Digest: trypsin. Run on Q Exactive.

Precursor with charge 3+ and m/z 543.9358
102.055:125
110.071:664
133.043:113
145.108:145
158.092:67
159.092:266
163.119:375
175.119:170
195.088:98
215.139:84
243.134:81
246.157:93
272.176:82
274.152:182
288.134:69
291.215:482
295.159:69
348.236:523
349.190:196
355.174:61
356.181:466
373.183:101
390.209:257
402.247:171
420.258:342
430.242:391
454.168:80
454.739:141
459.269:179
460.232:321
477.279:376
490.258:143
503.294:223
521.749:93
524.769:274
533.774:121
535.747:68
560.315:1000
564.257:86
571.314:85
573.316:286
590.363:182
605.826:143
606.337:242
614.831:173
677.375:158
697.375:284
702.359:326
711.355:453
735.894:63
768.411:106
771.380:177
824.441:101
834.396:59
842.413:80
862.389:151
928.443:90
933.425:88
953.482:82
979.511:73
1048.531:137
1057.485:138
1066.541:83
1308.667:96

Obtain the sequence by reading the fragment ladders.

Since the precursor at m/z 543.9358 has charge 3+, its neutral mass is 1628.786 Da.

Reading from the C-terminal end, the y series starts at water plus a proton (19.018):
y1 175.119: +156.101 = R
y? 390.209: +215.090 = possibly N + T, or Q + S
y? 503.294: +113.085 = L/I
y? 560.315: +57.021 = G
y? 697.375: +137.060 = H
y? 768.411: +71.036 = A
y? 928.443: +160.032 = C(+57.02)
y? 1057.485: +129.042 = E
Step from the final y ion to the whole peptide (MH+): 572.31 = a gap (residues unknown)

Series: b; read from: N-terminus; start: a proton (1.007):
b1 274.152: +273.145 = E with the terminal +144.10
b2 460.232: +186.080 = W
b3 573.316: +113.084 = L/I
b4 702.359: +129.043 = E
b5 862.389: +160.030 = C(+57.02)
b6 933.425: +71.036 = A

Partial sequence: [iTRAQ4plex]-EWLEC[Carbamidomethyl]AHGL[215.090]R. L = Leu or Ile.

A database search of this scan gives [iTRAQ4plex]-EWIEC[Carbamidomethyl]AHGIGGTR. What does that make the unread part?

215.090 = GGT (calculated 215.091)
The whole peptide comes to 1628.785 Da, against 1628.786 measured.

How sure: very high, 99%
Annotation:
175.119  y1 +R
390.209  y4 +GGT
503.294  y5 +I
560.315  y6 +G
697.375  y7 +H
349.190  y7^2+
768.411  y8 +A
928.443  y9 +C[Carbamidomethyl]
1057.485  y10 +E
274.152  b1 +[iTRAQ4plex]-E
460.232  b2 +W
573.316  b3 +I
702.359  b4 +E
862.389  b5 +C[Carbamidomethyl]
933.425  b6 +A
535.747  b7^2+ +H
564.257  b8^2+ +G
158.092  y1-NH3
373.183  y4-NH3
246.157  a1
834.396  a5
195.088  internal-HG
215.139  internal-IE-CO
243.134  internal-IE
102.055  immonium E
110.071  immonium H
133.043  immonium C(cam)
159.092  immonium W
145.108  cleaved tag